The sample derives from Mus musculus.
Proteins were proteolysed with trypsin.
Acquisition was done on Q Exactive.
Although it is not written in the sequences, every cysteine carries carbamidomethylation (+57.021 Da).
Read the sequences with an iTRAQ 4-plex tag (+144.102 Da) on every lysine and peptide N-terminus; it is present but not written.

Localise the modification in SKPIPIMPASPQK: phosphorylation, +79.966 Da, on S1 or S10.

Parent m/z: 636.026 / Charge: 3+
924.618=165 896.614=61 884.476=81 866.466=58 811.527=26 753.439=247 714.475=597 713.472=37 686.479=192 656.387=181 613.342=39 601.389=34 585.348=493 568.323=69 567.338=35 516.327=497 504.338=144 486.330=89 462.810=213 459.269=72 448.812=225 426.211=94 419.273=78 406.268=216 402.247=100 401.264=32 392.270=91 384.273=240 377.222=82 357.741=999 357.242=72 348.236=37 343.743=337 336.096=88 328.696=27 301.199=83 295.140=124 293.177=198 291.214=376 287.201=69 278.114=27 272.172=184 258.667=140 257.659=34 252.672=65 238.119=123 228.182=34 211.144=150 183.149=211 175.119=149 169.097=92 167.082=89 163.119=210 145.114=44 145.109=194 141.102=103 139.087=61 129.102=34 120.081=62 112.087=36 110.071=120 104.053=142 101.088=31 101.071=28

S10 is the site: SKPIPIMPAS(+79.97)PQK. ion(s): b4^2 at 357.741, b5^2 at 406.268 and b4 at 714.475 | fits: S10 | does not fit: S1.

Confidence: 0.99
Ions assigned: b4^2 at 357.741, b4 at 714.475, y3 at 516.327, y4-H3PO4 at 585.348, y1 at 291.214, y6-H3PO4 at 753.439, b5^2 at 406.268, b6^2 at 462.810, internal-PI-CO at 183.149, y4-H3PO4^2 at 293.177, intact tag at 145.109, a4 at 686.479, y5-H3PO4 at 656.387, b6 at 924.618, internal-PI at 211.144, b2 at 504.338, immonium M at 104.053, y3^2 at 258.667, internal-PA-CO at 141.102, y2-NH3 at 402.247, y6^2 at 426.211, internal-PA at 169.097, b2-H2O at 486.330, internal-PAS(+79.97) at 336.096, b3^2 at 301.199, y6-H3PO4^2 at 377.222, y7-H3PO4 at 884.476, y2 at 419.273, b2^2 at 252.672, a6 at 896.614, b3 at 601.389, y2-H2O at 401.264, immonium Q at 101.071, y5-H3PO4^2 at 328.696, b5 at 811.527